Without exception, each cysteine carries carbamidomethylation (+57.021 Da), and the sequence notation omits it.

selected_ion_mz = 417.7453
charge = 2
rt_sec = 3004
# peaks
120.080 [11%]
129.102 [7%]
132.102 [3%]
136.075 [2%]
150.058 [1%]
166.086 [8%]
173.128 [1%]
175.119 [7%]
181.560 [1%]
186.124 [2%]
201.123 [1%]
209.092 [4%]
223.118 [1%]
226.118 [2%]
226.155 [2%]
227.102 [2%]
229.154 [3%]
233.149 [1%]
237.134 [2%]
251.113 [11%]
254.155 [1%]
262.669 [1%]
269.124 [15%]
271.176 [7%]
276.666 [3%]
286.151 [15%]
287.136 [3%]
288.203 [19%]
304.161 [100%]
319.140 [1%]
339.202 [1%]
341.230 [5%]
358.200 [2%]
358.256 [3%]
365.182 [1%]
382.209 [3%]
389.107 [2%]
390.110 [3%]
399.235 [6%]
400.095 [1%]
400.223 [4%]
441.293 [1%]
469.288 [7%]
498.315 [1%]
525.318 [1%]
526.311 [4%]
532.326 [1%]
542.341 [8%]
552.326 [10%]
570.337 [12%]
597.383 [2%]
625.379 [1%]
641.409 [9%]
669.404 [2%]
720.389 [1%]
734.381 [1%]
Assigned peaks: 166.09: y1, 341.23: b3, 469.29: b4, 570.34: b5, 669.40: b6, 552.33: b5-H2O, 276.67: b5-H2O(2+), 441.29: a4, 542.34: a5, 641.41: a6, 120.08: immonium F
Call: RALQTVF (0.95)
PTMs: none
Theoretical neutral mass: 833.4759 Da
Bond coverage: 4 of 6
Source protein: Cholesterol 24-hydroxylase (CYP46A1, Q9Y6A2)
Position in protein: 110-116
Protein's organism: Homo sapiens

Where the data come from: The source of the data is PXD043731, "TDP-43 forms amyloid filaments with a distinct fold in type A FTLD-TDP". Taxon: Homo sapiens. The digest was prepared with chymotrypsin. The mass spectrometer used was Orbitrap Eclipse, with HCD as the fragmentation method.